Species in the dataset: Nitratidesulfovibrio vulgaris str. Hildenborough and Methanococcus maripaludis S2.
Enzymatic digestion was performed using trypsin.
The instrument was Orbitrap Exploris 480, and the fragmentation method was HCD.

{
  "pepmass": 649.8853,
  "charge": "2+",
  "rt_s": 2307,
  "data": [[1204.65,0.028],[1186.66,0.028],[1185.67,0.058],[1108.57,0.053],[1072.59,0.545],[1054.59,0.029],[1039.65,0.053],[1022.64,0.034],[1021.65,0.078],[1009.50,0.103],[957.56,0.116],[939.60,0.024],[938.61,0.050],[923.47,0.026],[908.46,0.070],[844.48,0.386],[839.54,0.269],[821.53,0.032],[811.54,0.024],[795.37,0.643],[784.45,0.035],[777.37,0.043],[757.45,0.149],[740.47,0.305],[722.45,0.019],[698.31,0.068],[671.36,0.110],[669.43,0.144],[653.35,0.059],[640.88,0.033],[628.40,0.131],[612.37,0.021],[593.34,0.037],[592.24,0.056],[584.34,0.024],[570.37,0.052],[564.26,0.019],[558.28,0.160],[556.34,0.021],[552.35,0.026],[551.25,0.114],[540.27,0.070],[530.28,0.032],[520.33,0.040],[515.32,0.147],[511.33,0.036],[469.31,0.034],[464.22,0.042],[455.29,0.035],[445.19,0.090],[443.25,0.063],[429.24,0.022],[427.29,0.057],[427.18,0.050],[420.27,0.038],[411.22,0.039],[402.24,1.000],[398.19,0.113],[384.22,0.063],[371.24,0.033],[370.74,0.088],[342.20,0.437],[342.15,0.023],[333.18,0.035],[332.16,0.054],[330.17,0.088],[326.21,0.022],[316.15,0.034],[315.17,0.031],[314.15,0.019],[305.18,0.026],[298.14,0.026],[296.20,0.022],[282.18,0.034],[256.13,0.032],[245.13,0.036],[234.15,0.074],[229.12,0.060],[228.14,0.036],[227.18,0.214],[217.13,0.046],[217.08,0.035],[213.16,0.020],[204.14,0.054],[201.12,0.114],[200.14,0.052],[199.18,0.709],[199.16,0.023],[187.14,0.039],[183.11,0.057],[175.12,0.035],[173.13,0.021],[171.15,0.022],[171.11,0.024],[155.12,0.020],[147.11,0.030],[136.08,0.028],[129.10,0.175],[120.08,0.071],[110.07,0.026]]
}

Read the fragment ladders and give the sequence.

The neutral mass calculated from the precursor m/z 649.8853 and charge 2+ is 1297.756 Da.

y series, C-terminal residue first, counted from water plus a proton (19.018):
y1 147.11: +128.09 = K
y2 234.15: +87.04 = S
y3 305.18: +71.03 = A
y4 402.24: +97.06 = P
y5 515.32: +113.08 = L/I
y6 628.40: +113.08 = L/I
y7 757.45: +129.05 = E
y8 844.48: +87.03 = S
y9 957.56: +113.08 = L/I
y10 1072.59: +115.03 = D
y11 1185.67: +113.08 = L/I
What remains between the final y ion and the whole peptide (MH+)? 113.09 = L/I

Stepping through the b ions from the N-terminus, beginning from a proton (1.007):
b2 227.18: +226.17 = tentatively L/I + L/I
b3 342.20: +115.02 = D
b4 455.29: +113.09 = L/I
b6 671.36: +216.07 = maybe D + T, or E + S; order not shown
b7 784.45: +113.09 = L/I

Peptide match LIDLSEIIPASK; calc. mass 1297.749 Da. The masses do not tell L from I, so that choice is not read from the ladders.

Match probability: 99%
Labelled peaks:
- 147.11: y1
- 234.15: y2
- 305.18: y3
- 402.24: y4
- 515.32: y5
- 628.40: y6
- 757.45: y7
- 844.48: y8
- 957.56: y9
- 1072.59: y10
- 1185.67: y11
- 593.34: y11 2+
- 227.18: b2
- 342.20: b3
- 455.29: b4
- 671.36: b6
- 784.45: b7
- 129.10: y1-H2O
- 384.22: y4-H2O
- 1054.59: y10-H2O
- 584.34: y11-H2O 2+
- 653.35: b6-H2O
- 199.18: a2
- 427.29: a4
- 640.88: parent-H2O 2+
- 173.13: internal LS-CO
- 183.11: internal LS-H2O
- 201.12: internal LS
- 217.08: internal SE
- 229.12: internal ID
- 256.13: internal PAS
- 282.18: internal IPA
- 298.14: internal DLS-H2O
- 316.15: internal DLS
- 330.17: internal LSE
- 429.24: internal IDLS
- 443.25: internal LSEI
- 445.19: internal DLSE
Looks chimeric with: KVGALTVAVVTLPFSMEGK (3+, m/z 649.71): y2 204.14, y3 333.18, y4 464.22, b5 469.31, y5 551.25, b7 669.43, b8 740.47, y7 795.37, b9 839.54, y8 908.46, y9 1009.50, b11 1039.65, y10 1108.57